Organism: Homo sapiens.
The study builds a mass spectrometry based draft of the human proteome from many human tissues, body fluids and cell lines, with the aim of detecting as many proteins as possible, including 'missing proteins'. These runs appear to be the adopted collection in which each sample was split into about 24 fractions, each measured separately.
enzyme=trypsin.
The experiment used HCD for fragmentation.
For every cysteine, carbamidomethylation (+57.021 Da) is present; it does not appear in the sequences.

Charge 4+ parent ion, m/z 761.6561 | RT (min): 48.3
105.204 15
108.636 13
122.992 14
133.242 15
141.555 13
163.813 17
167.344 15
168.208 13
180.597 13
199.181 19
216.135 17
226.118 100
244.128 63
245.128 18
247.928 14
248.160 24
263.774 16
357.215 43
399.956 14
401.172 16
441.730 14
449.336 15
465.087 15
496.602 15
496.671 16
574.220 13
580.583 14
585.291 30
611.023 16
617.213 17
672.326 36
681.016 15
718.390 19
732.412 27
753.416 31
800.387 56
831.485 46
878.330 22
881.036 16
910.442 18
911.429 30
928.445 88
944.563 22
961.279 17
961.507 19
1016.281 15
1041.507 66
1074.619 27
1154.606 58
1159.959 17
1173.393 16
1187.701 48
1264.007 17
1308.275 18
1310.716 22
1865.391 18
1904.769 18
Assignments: 248.160 (y2 +TK), 585.291 (y5 +SSY), 672.326 (y6 +S), 800.387 (y7 +Q), 928.445 (y8 +Q), 1041.507 (y9 +I), 1154.606 (y10 +L), 1310.716 (y12 +GV), 244.128 (b3 +GSV), 357.215 (b4 +L), 961.507 (b10), 1074.619 (b11 +L), 1187.701 (b12 +L), 910.442 (y8-H2O), 911.429 (y8-NH3), 226.118 (b3-H2O), 216.135 (a3), 245.128 (internal PF)
Proposed sequence: GSVLVN[+0.9840]GHPVLLPFSQSGVLIQQSSSYTK
Confidence: probable, 90%
Alternative assignments: nothing close
Modifications: deamidation on N6; Error: -2.4 ppm; Backbone bonds with an ion: 13 of 28; From protein: Mucin-5AC (MUC5AC, P98088); Position in protein: 150-178; Measured neutral mass: 3042.595 Da; Order taken from the database: G1-V3, V5-V10, P13-S17, G18-V19, S25-Y27, T28-K29